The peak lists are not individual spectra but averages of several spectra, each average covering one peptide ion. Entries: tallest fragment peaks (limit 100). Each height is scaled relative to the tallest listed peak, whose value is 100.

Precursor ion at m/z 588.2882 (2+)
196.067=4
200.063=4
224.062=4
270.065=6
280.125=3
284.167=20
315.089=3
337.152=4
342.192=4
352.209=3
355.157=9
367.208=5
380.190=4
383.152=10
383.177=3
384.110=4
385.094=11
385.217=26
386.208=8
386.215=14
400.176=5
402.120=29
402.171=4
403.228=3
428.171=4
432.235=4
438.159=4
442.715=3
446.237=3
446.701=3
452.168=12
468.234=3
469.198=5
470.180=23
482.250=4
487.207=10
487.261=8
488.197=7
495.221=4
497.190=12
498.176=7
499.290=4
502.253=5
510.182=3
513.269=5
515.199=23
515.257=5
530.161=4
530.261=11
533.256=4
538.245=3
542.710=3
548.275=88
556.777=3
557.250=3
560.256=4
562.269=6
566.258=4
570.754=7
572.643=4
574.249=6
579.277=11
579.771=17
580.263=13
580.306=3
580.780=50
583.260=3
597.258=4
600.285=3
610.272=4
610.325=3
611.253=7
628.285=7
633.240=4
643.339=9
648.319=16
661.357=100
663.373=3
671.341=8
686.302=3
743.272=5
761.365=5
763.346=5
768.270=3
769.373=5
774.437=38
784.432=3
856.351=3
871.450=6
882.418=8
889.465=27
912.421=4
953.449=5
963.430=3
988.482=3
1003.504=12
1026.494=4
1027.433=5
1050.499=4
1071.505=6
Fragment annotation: 661.357: y5, 548.275: y4, 774.437: y6, 402.120: b4, 889.465: y7, 385.217: y3, 515.199: b5, 284.167: y2, 579.771: prec-NH3++, 386.215: y3 M+1, 580.263: prec-NH3++ M+1, 1003.504: y8, 497.190: b5-H2O, 579.277: prec-H2O++, 530.261: y4-H2O, 385.094: b4-NH3, 487.207: a5, 643.339: y5-H2O, 628.285: b6, 498.176: b5-NH3, 611.253: b6-NH3, 871.450: y7-H2O, 270.065: b3-NH3, 515.257: internal-IYTH, 367.208: y3-H2O, 502.253: y8++, 400.176: internal-GNDL, 402.171: internal-YTH, 384.110: b4-H2O, 342.192: internal-DLI, 610.272: b6-H2O, 600.285: a6
Plausible peptides:
- DGNDLIYTHK, near certain, 99%
Modified residues: none | Bond coverage: 7 of 9

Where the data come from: Source species: Zea mays. For these spectra the fragmentation method was CID.